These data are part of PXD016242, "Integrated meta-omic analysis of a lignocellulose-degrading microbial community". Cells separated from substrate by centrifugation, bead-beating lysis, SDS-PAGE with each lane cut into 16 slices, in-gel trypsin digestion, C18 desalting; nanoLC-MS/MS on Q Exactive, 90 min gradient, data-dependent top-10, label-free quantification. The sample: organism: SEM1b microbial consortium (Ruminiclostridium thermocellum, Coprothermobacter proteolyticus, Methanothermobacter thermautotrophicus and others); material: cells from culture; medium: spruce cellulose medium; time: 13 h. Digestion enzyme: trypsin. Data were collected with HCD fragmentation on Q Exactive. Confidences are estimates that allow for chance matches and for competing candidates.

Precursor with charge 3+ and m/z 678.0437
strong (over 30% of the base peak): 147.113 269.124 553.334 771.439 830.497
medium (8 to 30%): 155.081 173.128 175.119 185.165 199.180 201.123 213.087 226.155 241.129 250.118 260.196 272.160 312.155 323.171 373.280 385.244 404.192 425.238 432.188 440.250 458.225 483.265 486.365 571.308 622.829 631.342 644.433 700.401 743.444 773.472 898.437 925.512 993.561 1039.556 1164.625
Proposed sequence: KPDVIFAPGNYGESALLIK
Probability: 99%
PTMs: none
Molecular formula: C95H150N22O27
Monoisotopic mass: 2031.1041 Da
Precursor mass error: +2.6 ppm
Matched intensity: 82%
Bonds covered: 15 of 18
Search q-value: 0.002
Species: Tepidanaerobacter acetatoxydans
Termini: one end was not made by the enzyme
Order not shown by the fragments: K1-P2, D3-V4, S14-A15
Interpreted peaks: 147.113 = y1, 155.081 = int PG, 213.087 = int PD, 226.155 = b2, 260.196 = y2, 269.124 = int PGN, 272.160 = int SAL, 312.155 = int PDV, 323.171 = b3-18, 373.280 = y3, 385.244 = int SALL, 425.238 = int PDVI, 432.188 = int PGNY, 440.250 = b4, 486.365 = y4, 553.334 = b5, 622.829 = y12-17^2, 631.342 = y12^2, 644.433 = y6, 700.401 = b6, 743.444 = a7, 771.439 = b7, 773.472 = y7, 830.497 = y8, 925.512 = b9, 993.561 = y9, 1039.556 = b10, 1164.625 = y11